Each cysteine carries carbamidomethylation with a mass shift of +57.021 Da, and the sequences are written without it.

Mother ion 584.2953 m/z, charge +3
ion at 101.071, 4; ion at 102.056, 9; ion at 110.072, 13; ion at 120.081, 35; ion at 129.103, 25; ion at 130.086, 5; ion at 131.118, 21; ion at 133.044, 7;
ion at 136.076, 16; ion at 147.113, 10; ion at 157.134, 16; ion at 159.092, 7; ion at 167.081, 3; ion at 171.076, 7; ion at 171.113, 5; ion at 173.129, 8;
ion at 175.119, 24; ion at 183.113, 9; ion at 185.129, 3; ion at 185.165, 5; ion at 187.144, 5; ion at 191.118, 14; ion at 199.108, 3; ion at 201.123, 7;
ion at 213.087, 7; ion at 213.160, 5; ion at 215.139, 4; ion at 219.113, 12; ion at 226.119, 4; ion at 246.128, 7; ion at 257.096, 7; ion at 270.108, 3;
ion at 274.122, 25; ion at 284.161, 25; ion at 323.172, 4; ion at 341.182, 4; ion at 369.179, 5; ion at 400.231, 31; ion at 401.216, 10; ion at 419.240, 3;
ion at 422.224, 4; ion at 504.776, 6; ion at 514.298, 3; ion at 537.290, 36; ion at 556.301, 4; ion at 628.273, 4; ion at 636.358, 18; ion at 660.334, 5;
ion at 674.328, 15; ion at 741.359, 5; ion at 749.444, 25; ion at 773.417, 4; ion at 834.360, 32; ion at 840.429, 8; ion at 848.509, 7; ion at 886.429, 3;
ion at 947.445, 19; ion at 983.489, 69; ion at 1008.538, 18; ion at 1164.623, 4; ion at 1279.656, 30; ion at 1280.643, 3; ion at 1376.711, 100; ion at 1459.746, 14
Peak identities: y1 at 175.119; y3 at 400.231; y4 at 537.290; y5 at 636.358; y6 at 749.444; y7 at 848.509; y8 at 1008.538; y8(2+) at 504.776; y10 at 1164.623; y11 at 1279.656; y12 at 1376.711; b2 at 274.122; y13-18 at 1459.746; a2 at 246.128; int TP-28 at 171.113; int VL-28 at 185.165; int TP at 199.108; int PN[+0.9840] at 213.087; int VL at 213.160; int PQ at 226.119; int PN[+0.9840]G at 270.108; int PN[+0.9840]GV at 369.179; int PN[+0.9840]GVCV at 628.273; immonium Q at 101.071; immonium H at 110.072; immonium C(cam) at 133.044
Rank 1: LCTPN[+0.9840]GVCVLVHPQR, probability 98%
Theoretical neutral mass: 1749.8654 Da; Cleavages seen: 11 of 14; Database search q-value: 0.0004; From protein: Fatty acyl CoA synthetase, putative (Tb10.70.4200, Q38BS1); Taxon: Trypanosoma brucei; Order taken from the database: L1-C2, G6-V7, P13-Q14

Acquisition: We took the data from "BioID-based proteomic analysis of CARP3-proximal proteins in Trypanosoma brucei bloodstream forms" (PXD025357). Origin (species): Trypanosoma brucei. Sample details: material: cells; time: bloodstream form. Proteins were proteolysed with trypsin. Instrument | Q Exactive. Fragment peaks have been charge-reduced to 1+ wherever their charge could be determined.